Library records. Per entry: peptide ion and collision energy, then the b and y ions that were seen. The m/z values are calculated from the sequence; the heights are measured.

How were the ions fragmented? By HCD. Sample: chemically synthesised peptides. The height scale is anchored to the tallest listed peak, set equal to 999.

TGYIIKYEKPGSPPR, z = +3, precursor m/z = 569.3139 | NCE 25
159.076	80	b2
272.172	10	y2
305.669	999	y6++
322.140	370	b3
369.224	80	y3
369.716	80	y7++
434.238	20	y8++
435.224	180	b4
456.257	50	y4
513.278	150	y5
515.769	180	y9++
548.308	90	b5
548.805	100	b9++
579.817	410	y10++
597.332	60	b10++
610.331	699	y6
636.359	539	y11++
676.403	20	b6
692.901	330	y12++
738.426	20	y7
774.433	140	y13++
802.943	60	y14++
839.466	40	b7
867.468	20	y8
968.509	120	b8
1030.532	20	y9
1096.604	120	b9

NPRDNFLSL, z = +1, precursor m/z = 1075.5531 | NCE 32
212.103	140	b2
368.204	450	b3
483.231	999	b4
597.274	220	b5
744.342	140	b6
857.426	250	b7
864.457	759	y7
944.458	729	b8
961.510	529	y8

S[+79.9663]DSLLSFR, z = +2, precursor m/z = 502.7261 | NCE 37
175.119	250	y1
283.033	50	b2
322.187	90	y2
370.065	50	b3
409.219	619	y3
522.303	999	y4
635.388	220	y5
722.420	100	y6

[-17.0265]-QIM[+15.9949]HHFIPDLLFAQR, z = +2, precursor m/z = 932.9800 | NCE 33
175.119	210	y1
372.159	80	b3
374.215	60	y3
509.218	160	b4
521.283	60	y4
616.300	30	b10++
634.367	50	y5
646.277	250	b5
678.875	110	y11++
747.451	410	y6
793.345	200	b6
862.478	40	y7
906.429	130	b7
959.531	999	y8
1072.615	380	y9
1219.683	500	y10
1356.742	260	y11
1493.801	30	y12

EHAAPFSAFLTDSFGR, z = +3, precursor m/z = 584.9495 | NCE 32
175.119	40	y1
232.140	50	y2
267.109	90	b2
338.146	110	b3
370.672	50	b7++
379.209	60	y3
406.190	70	b8++
409.183	230	b4
466.241	430	y4
479.725	20	b9++
506.236	40	b5
581.268	400	y5
653.304	70	b6
682.315	999	y6
740.336	120	b7
795.400	390	y7
811.373	480	b8
942.468	150	y8
958.442	250	b9
1013.505	20	y9
1071.526	10	b10

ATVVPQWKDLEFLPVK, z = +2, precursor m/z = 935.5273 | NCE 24
147.113	33	y1
272.160	229	b3
343.234	557	y3
371.229	229	b4
456.318	49	y4
603.386	49	y5
634.338	16	b11++
707.872	33	b12++
750.417	999	y12++
764.414	16	b13++
782.420	33	b7
799.951	147	y13++
845.513	49	y7
849.485	49	y14++
900.009	16	y15++
960.540	49	y8
1025.542	33	b9
1088.635	49	y9
1267.668	49	b11
1274.714	49	y10
1402.773	16	y11
1414.737	16	b12
1499.826	524	y12
1527.821	131	b13

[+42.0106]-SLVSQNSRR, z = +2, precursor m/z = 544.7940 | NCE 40
175.119	999	y1
243.134	549	b2
266.651	50	y4++
330.680	80	y5++
331.220	40	y2
342.202	300	b3
374.196	240	y6++
418.252	50	y3
423.731	220	y7++
429.234	80	b4
480.273	140	y8++
532.295	70	y4
660.354	60	y5
671.336	20	b6
747.386	300	y6
758.368	10	b7
846.454	80	y7
914.469	100	b8

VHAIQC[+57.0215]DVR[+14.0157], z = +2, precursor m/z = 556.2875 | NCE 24
189.135	30	y1
237.135	639	b2
288.203	509	y2
308.172	290	b3
403.230	10	y3
421.256	110	b4
506.753	579	y8++
549.314	50	b5
563.261	70	y4
691.319	210	y5
709.345	10	b6
804.403	280	y6
824.372	330	b7
875.440	999	y7
923.440	30	b8

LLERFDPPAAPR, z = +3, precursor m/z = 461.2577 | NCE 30
175.119	60	y1
227.175	100	b2
256.153	240	y5++
272.172	70	y2
304.679	330	y6++
343.209	110	y3
387.711	70	b6++
414.246	430	y4
436.237	30	b7++
484.764	10	b8++
511.299	999	y5
513.778	60	y9++
578.299	500	y10++
608.352	849	y6
634.841	380	y11++
659.388	30	b5
774.414	809	b6
871.467	120	b7

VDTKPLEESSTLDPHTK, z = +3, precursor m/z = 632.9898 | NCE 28
147.113	60	y1
215.103	270	b2
241.640	70	y4++
248.160	90	y2
316.150	30	b3
355.695	20	y6++
385.219	90	y3
392.216	10	b7++
406.219	60	y7++
449.735	60	y8++
456.737	80	b8++
482.272	999	y4
493.251	40	y9++
500.253	60	b9++
597.299	310	y5
654.382	20	b6
708.349	20	b13++
710.383	310	y6
727.362	220	y13++
783.425	150	b7
791.410	50	y14++
811.431	290	y7
825.404	20	b15++
841.933	130	y15++
898.463	190	y8
899.447	230	y16++
912.467	150	b8
985.495	130	y9
999.499	60	b9
1086.531	20	b10
1114.537	20	y10
1187.579	20	b11
1415.690	20	b13
1453.717	20	y13